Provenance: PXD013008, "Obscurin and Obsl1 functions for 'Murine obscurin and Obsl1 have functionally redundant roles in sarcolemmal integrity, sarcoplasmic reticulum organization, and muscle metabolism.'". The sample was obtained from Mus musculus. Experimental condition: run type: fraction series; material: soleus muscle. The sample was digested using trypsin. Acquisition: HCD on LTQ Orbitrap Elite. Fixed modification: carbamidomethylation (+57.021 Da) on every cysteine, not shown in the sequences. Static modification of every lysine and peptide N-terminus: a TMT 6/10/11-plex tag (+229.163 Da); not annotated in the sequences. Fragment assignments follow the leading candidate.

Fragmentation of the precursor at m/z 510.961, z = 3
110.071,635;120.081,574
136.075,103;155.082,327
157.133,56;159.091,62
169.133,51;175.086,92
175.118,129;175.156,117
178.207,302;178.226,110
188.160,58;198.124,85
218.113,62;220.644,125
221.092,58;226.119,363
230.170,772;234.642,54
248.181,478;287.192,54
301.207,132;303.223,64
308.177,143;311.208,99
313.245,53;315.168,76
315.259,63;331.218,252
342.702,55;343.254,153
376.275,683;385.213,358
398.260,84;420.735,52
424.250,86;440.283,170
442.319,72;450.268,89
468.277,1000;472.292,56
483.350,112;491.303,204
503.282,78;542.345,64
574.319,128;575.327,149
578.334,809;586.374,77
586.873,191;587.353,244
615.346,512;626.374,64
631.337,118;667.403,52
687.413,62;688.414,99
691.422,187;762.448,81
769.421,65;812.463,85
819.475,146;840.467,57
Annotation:
376.275	y1
491.303	y2
578.334	y3
691.422	y4
762.448	y5
819.475	y6
331.218	b1
468.277	b2
234.642	b2 2+
615.346	b3
308.177	b3 2+
769.421	b5
385.213	b5 2+
840.467	b6
420.735	b6 2+
450.268	b2-H2O
303.223	a1
440.283	a2
587.353	a3
812.463	a6
155.082	int PG
226.119	int PGA
110.071	Imm-H
120.081	Imm-F
230.170	intact tag
Match: THFPGAISDK
Match probability: 99%
Other possibilities: none close
Mods: only the fixed ones
Molecular formula: C64[13C]8H113N15[15N]2O19
Explained intensity: 66%
Bond coverage: 9 of 9
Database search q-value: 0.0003
Source protein: D-beta-hydroxybutyrate dehydrogenase, mitochondrial (Bdh1, Q80XN0)
Protein positions: 330-339
Taxon: Mus musculus
Observed mass: 1529.861 Da
Specificity: one end was not made by the enzyme
Residues whose order the peaks leave open: none